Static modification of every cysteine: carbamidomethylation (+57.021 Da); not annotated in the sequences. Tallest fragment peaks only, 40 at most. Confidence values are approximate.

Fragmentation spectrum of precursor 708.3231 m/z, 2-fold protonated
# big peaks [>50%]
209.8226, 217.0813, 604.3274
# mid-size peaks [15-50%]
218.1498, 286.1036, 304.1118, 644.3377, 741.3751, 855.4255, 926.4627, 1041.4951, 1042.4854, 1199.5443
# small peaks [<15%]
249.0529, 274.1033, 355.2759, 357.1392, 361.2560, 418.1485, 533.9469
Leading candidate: SESADANHPTSTAK
Est. probability: 99%
Mods: none
Molecular formula: C56H90N18O25
Calculated mass: 1414.6325 Da
Precursor mass error: -0.6 ppm
Cleavages seen: 8 of 13
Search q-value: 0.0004
Protein match: Translation initiation factor IF-2 (infB, B1XI09)
Position in protein: 90-103
Order not shown by the fragments: S1-E2, P9-T12, A13-K14
Assignments: {"b2": 217.0813, "y2": 218.1498, "internal-SAD": 274.1033, "b3-H2O": 286.1036, "b3": 304.1118, "b4-H2O": 357.1392, "y6": 604.3274, "y7": 741.3751, "y8": 855.4255, "y9": 926.4627, "y10": 1041.4951, "y12": 1199.5443}

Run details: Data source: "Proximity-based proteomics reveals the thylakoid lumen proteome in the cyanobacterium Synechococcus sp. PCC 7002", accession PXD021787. The study's record names Synechococcus sp. and Picosynechococcus sp. PCC 7002. Recorded for this sample: strain: PCC 7002; material: cells; medium: A+ medium, 37 °C, continuous light; treatment: biotin-phenol 2.5 mM 30 min then H2O2 10 mM 1 min (APEX2 labelling); extract: streptavidin enrichment of biotinylated proteins, on-bead trypsin digest. The protease here was trypsin. Mass spectrometer: Q Exactive HF-X. Fragment m/z values are singly charged equivalents where a charge could be assigned, and as recorded otherwise.